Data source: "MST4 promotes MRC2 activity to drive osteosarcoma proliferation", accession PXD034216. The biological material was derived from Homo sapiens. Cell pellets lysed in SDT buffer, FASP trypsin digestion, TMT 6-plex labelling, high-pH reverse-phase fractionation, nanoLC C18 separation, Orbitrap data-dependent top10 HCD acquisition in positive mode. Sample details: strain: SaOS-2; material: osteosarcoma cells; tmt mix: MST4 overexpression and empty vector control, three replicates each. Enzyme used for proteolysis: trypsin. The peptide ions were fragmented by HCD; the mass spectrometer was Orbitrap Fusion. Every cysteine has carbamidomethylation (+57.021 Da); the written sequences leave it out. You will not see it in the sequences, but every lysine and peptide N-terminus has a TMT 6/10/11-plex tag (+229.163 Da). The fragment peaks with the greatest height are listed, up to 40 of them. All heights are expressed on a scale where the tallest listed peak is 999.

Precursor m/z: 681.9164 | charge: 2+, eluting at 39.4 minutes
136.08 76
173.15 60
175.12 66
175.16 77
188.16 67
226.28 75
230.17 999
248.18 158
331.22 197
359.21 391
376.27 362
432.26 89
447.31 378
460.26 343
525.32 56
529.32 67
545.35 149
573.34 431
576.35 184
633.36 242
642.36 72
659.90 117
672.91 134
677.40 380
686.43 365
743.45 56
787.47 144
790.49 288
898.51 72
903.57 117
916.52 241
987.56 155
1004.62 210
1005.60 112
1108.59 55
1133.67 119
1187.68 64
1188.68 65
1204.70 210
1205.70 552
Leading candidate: ETLLTEAK
Match confidence: secure, 99%
Close rivals: none found
Modified residues: only the fixed ones | Formula: C55[13C]8H109N11[15N]2O19 | Mass error: +0.8 ppm | Intensity explained: 70% | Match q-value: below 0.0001 | Precursor neutral mass: 1361.818 Da | Residues the ladder does not order: none
Explained peaks: 230.17 tag ion; 331.22 a1; 359.21 b1; 376.27 y1; 432.26 a2; 447.31 y2; 460.26 b2; 545.35 a3; 573.34 b3; 576.35 y3; 672.91 precursor-H2O²⁺; 677.40 y4; 686.43 b4; 787.47 b5; 790.49 y5; 898.51 b6-H2O; 903.57 y6; 916.52 b6; 987.56 b7; 1004.62 y7